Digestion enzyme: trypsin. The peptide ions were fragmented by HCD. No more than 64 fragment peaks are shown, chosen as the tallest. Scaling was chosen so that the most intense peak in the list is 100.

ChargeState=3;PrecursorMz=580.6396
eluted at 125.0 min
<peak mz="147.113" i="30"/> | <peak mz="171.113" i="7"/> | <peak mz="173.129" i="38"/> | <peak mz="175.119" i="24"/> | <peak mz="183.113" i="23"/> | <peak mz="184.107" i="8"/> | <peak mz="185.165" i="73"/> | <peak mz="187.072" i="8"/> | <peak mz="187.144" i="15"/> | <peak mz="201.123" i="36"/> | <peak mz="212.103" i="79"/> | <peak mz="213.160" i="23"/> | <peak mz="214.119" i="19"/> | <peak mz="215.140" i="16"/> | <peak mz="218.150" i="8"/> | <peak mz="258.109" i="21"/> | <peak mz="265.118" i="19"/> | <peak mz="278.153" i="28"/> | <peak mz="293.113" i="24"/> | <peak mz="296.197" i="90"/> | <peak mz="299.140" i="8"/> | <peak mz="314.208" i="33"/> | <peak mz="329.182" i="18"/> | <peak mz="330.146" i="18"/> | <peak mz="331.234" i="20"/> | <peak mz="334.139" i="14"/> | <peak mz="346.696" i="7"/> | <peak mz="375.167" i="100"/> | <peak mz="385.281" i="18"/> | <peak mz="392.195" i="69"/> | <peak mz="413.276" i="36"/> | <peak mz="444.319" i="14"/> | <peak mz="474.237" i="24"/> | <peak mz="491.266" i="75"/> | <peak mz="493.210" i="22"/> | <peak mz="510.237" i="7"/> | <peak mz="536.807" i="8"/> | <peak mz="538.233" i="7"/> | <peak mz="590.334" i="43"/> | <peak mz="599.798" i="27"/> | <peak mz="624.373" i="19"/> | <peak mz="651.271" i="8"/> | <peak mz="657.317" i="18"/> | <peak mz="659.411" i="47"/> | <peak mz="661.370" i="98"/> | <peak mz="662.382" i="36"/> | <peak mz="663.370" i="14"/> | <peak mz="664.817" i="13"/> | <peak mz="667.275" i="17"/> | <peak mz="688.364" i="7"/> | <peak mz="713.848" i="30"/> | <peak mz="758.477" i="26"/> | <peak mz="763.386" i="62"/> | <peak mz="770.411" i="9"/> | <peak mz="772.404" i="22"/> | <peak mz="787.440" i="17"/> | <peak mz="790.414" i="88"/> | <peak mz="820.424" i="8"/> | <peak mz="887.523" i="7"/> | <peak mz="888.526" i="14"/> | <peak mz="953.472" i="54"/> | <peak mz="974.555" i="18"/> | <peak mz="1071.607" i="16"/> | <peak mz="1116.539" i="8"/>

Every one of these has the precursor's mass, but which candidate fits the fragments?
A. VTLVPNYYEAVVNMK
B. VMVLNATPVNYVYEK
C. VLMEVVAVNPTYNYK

Best fit: A
Matched b and y ions: 15 for A, 1 for B and 2 for C.

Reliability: confident, 99%
Peak labels: 147.113: y1; 171.113: int AV; 173.129: a2; 183.113: b2-H2O; 184.107: int PN-CO; 185.165: int LV-CO; 187.144: int TL-CO; 201.123: b2; 212.103: int PN; 213.160: int LV; 214.119: int VN; 215.140: int TL; 265.118: int YE-CO; 278.153: y2; 293.113: int YE; 296.197: b3-H2O; 314.208: b3; 375.167: y3-NH3; 385.281: a4; 392.195: y3; 413.276: b4; 474.237: y4-NH3; 491.266: y4; 538.233: int PNYY; 590.334: y5; 624.373: b6; 661.370: y6; 667.275: int PNYYE; 713.848: y12²⁺; 772.404: y7-H2O; 787.440: b7; 790.414: y7; 953.472: y8; 1116.539: y9